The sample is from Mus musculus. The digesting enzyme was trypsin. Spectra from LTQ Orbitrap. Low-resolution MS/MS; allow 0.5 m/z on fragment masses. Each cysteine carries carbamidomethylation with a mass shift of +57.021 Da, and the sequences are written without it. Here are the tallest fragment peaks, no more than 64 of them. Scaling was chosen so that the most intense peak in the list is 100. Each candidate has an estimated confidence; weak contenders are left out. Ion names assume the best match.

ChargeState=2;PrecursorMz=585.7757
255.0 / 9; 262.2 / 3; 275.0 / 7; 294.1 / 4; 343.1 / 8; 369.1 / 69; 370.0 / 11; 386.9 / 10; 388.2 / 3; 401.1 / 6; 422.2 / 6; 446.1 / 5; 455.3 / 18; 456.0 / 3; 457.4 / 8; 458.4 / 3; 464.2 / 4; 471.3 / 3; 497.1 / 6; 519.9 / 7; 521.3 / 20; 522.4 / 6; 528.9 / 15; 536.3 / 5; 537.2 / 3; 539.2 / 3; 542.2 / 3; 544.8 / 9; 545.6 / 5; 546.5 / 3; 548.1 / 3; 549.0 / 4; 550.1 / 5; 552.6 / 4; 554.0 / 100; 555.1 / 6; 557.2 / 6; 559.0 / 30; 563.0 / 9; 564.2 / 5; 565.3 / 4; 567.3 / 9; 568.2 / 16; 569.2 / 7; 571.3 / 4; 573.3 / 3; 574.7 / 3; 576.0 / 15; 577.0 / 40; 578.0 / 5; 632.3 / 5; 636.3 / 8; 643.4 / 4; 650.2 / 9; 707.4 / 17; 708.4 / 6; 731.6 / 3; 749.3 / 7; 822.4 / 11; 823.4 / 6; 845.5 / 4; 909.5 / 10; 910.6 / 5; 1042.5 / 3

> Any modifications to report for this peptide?
Modified: yes (oxidation on M10).

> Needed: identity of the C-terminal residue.
Lysine, K.

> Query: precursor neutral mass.
The value is 1169.537 Da, the product of (m/z − 1.00728) and 2.

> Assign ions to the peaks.
262.2,b3
422.2,y3
455.3,y8²⁺
464.2,b5
521.3,y4
522.4,y4 iso1
528.9,y9²⁺
557.2,y10²⁺
577.0,p-H2O²⁺
632.3,b7-H2O
636.3,y5
650.2,b7
707.4,y6
708.4,y6 iso1
749.3,b8
822.4,y7
823.4,y7 iso1
909.5,y8
910.6,y8 iso1

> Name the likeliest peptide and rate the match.
1. GGFSDADVKM(+15.99)K [confident, 99%]

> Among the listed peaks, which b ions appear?
b3, b5, b7 and b8.